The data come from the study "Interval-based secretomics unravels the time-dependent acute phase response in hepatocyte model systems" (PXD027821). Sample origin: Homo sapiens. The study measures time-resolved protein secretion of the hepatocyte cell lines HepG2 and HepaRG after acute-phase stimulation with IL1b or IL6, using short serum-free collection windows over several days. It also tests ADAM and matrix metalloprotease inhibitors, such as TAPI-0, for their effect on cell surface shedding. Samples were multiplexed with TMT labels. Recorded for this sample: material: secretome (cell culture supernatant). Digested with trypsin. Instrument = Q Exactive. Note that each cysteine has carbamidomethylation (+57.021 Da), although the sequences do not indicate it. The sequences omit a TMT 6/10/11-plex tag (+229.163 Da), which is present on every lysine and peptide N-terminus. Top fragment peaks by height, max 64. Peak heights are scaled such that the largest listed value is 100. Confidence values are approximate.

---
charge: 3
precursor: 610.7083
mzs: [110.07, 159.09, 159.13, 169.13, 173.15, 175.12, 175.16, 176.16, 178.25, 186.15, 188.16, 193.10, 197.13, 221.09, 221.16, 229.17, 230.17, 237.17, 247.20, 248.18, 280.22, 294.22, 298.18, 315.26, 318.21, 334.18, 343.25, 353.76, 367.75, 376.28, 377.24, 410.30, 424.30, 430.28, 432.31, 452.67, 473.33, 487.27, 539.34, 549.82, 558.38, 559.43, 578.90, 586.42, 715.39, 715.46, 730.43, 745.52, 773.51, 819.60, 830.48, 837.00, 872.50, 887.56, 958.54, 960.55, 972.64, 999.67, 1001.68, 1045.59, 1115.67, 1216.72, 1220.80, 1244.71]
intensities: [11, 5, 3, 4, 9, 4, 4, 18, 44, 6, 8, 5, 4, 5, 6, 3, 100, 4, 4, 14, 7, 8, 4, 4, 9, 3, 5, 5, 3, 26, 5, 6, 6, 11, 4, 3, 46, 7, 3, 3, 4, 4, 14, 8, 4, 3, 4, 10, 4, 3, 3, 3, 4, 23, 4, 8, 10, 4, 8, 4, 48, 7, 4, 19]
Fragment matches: cleaved tag = 230.17, b5 = 1115.67, y2 = 473.33, y1 = 376.28, b3 = 887.56, b6 = 1244.71, a2 = 745.52, b1^2+ = 294.22, y3 = 586.42, a6 = 1216.72, immonium W = 159.09, b2 = 773.51, y2^2+ = 237.17, a1 = 559.43, b5-NH3^2+ = 549.82, y4 = 715.46, y5 = 830.48
Peptide call: KWNLDELPK (0.99)
Theoretical neutral mass: 1829.1020 Da; Matched intensity: 50%; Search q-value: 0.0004; Protein match: Probable ATP-dependent RNA helicase DDX5 (DDX5, P17844); Protein positions: 45-53; Organism: Homo sapiens